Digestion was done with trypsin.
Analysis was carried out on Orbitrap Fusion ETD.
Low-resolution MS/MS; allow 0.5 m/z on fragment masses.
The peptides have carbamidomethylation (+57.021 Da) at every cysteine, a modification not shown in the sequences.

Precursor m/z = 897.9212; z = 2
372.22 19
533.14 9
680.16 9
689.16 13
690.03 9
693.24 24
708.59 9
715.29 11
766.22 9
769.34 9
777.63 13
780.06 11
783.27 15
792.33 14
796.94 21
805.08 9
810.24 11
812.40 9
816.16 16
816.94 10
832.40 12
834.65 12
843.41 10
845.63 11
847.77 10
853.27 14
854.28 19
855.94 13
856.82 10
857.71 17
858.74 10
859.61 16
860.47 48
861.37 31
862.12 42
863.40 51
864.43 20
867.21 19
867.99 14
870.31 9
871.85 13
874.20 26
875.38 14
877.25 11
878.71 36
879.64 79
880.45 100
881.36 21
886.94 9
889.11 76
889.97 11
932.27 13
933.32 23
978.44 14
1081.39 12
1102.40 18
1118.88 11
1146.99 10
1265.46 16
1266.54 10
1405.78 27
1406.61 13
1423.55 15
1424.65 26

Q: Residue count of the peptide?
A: 15 amino acid residues.

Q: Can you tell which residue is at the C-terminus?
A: Lysine, K.

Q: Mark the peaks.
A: y3 at 372.22, y6 at 693.24, y7 at 792.33, y8 at 863.40, y9 at 978.44, b4 at 533.14, b5 at 689.16, b7 at 932.27, b9 at 1102.40, b10 at 1265.46, b12 at 1423.55, p-H2O^2+ at 889.11, y8 isotope at 864.43, b10 isotope at 1266.54

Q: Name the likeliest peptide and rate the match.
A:
- (ac)-MEDDRKDAVYGTPQK - 0.99